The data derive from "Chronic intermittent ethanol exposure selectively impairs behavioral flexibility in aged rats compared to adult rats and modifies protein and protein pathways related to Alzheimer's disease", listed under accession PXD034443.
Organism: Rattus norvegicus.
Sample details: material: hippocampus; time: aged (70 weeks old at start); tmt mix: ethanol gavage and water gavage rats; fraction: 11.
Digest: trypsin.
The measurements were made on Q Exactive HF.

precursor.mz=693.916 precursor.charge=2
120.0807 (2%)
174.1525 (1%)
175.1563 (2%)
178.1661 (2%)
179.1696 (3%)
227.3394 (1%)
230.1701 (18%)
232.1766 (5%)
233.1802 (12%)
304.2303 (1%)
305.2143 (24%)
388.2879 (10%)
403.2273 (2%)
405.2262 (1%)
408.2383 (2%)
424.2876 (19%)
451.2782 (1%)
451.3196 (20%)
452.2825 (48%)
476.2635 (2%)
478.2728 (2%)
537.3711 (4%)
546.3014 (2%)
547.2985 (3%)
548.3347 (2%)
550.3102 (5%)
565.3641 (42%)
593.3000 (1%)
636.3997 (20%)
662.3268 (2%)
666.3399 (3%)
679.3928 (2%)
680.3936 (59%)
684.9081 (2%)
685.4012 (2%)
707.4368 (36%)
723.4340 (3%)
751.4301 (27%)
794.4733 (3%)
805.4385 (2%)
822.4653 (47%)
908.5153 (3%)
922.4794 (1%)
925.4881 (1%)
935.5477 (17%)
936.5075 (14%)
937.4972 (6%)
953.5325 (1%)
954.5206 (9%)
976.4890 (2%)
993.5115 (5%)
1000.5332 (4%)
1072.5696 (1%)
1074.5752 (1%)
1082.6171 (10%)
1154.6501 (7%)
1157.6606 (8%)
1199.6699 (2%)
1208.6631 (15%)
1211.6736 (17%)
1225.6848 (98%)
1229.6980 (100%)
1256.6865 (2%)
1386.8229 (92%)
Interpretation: [TMTpro]-FIDAANK[TMTpro]
Confidence: 99%
Calculated mass: 1385.8164 Da
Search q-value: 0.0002
Precursor neutral mass: 1385.817 Da
Order taken from the database: none
Annotation: 120.0807 is immonium F, 305.2143 is tag ion, 424.2876 is a1+, 451.3196 is y1+, 452.2825 is b1+, 537.3711 is a2+, 548.3347 is y2-NH3+, 565.3641 is b2+, 636.3997 is y3+, 680.3936 is b3+, 684.9081 is precursor-H2O++, 685.4012 is precursor-NH3++, 707.4368 is y4+, 723.4340 is a4+, 751.4301 is b4+, 794.4733 is a5+, 805.4385 is y5-NH3+, 822.4653 is b5+, 908.5153 is a6+, 935.5477 is y6+, 936.5075 is b6+, 1386.8229 is precursor+